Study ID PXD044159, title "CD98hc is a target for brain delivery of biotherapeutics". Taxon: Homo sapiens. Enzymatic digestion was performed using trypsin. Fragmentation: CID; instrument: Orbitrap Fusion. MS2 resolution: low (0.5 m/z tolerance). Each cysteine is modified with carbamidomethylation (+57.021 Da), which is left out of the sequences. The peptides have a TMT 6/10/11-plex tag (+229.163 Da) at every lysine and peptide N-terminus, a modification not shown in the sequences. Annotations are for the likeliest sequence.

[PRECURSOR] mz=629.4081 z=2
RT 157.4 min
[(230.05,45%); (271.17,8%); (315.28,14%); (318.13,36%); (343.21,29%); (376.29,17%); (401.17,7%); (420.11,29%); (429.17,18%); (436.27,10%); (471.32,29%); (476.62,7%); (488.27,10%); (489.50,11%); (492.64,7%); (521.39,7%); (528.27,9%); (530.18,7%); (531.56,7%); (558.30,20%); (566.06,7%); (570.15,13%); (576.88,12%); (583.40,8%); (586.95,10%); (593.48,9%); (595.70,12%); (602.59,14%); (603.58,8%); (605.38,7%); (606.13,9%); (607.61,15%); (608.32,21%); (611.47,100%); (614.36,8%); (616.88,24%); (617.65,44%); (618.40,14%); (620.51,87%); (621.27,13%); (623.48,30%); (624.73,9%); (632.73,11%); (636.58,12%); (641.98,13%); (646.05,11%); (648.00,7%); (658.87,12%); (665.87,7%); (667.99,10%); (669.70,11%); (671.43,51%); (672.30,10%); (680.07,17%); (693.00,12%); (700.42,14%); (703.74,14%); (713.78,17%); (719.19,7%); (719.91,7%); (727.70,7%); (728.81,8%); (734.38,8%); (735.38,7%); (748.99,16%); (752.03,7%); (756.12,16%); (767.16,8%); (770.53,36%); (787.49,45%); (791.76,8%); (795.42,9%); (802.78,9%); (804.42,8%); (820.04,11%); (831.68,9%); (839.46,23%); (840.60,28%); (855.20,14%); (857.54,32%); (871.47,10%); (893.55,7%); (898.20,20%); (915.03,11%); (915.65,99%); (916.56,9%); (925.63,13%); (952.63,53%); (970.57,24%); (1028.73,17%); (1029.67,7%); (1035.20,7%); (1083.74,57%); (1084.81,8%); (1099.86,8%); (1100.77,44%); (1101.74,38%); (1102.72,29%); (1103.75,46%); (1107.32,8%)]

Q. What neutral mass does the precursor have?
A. 1256.802 Da, i.e. (m/z − 1.00728) × 2.

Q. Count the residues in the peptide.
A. The peptide has 9 residues.

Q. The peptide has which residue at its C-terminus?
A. Residue: arginine (R).

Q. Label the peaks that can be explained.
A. 915.65 [y8+] | 620.51 [parent-H2O++] | 1083.74 [b8+] | 952.63 [b7-H2O+] | 671.43 [b4+] | 787.49 [y7+] | 770.53 [b5+] | 857.54 [b6+] | 471.32 [b2+] | 343.21 [b1+] | 970.57 [b7+] | 839.46 [b6-H2O+] | 558.30 [b3+] | 315.28 [a1+] | 700.42 [y6+] | 488.27 [y4+] | 672.30 [b4+ M+1] | 916.56 [y8+ M+1] | 271.17 [y2-NH3+] | 1084.81 [b8+ M+1] | 401.17 [y3+]

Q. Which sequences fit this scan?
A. {"IQSLVSILR": "confident, 99%"}

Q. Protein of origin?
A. H(+)/Cl(-) exchange transporter 6 (CLCN6, P51797), residues 618 to 626.

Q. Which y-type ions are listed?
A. y3, y4, y6, y7 and y8.